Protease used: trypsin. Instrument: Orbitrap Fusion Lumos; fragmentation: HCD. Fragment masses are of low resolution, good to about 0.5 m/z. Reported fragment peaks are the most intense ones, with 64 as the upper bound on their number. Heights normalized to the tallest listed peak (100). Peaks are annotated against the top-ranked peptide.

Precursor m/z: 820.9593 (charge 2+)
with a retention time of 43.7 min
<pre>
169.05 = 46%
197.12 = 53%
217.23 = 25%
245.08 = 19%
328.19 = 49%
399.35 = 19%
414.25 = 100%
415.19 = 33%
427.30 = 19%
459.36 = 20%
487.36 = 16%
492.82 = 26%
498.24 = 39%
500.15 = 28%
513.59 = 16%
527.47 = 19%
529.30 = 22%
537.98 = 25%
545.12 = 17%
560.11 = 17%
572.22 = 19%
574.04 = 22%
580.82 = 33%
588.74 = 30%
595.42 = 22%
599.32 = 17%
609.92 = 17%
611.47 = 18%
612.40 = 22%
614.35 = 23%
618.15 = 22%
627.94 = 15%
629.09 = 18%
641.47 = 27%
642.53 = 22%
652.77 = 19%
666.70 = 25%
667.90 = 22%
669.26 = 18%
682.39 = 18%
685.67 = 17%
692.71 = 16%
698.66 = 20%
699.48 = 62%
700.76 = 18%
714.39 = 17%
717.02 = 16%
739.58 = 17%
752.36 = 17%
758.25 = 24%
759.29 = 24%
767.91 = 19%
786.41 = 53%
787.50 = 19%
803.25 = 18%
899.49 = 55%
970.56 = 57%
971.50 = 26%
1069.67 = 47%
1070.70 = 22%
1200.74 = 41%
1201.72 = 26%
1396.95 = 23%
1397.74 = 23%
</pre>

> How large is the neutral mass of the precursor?
1639.904 Da, the result of (m/z minus 1.00728) times 2.

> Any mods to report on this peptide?
No modification to report.

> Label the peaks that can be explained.
ion	m/z
y4	414.25
y5 +D	529.30
y7 +GI	699.48
y8 +S	786.41
y9 +L	899.49
y10 +A	970.56
y11 +V	1069.67
y12 +M	1200.74
y14 +PV	1396.95
b2 +MI	245.08
b5 +PVM	572.22
y7-NH3	682.39
a2	217.23
a7	714.39
y4 13C	415.19
y8 13C	787.50
y10 13C	971.50
y11 13C	1070.70
y12 13C	1201.72

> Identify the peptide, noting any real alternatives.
{"MIPVMVALSGIDPAVK": "almost certain"}

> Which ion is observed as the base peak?
Ion y4 is the peak at m/z 414.25: the last 4 residues (PAVK), charge 1+.

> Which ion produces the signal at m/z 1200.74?
The annotation at m/z 1200.74 is y12, which stands for the last 12 residues (MVALSGIDPAVK), charge 1+.

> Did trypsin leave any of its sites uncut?
The peptide contains none.